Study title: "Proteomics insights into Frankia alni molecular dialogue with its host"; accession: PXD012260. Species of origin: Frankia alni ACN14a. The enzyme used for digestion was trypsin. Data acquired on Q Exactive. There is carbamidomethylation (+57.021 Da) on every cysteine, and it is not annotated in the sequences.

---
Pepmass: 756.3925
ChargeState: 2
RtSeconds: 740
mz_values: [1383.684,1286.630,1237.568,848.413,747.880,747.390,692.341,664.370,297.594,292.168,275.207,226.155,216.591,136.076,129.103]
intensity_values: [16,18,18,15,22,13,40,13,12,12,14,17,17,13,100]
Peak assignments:
m/z 275.21: y2 +KK
m/z 664.37: y5 +PEY
m/z 1286.63: y10
m/z 1383.68: y11 +P
m/z 692.34: y11++
m/z 226.16: b2 +KP
m/z 848.41: b7
m/z 1237.57: b10 +PEY
m/z 129.10: y1-H2O
m/z 747.39: prec-H2O++
m/z 747.88: prec-NH3++
m/z 292.17: YK internal
m/z 136.08: imm. Y
First choice: KPTTEQYPEYKK
Confidence: high
PTMs: none; Monoisotopic mass: 1510.7668 Da; Mass error: +2.4 ppm; Intensity explained: 91%; Bonds covered: 4 of 11; Protein match: NADH-quinone oxidoreductase subunit I (nuoI, Q0RRW0); Location: 20-31; Residues whose order the peaks leave open: T3-Y7, P8-Y10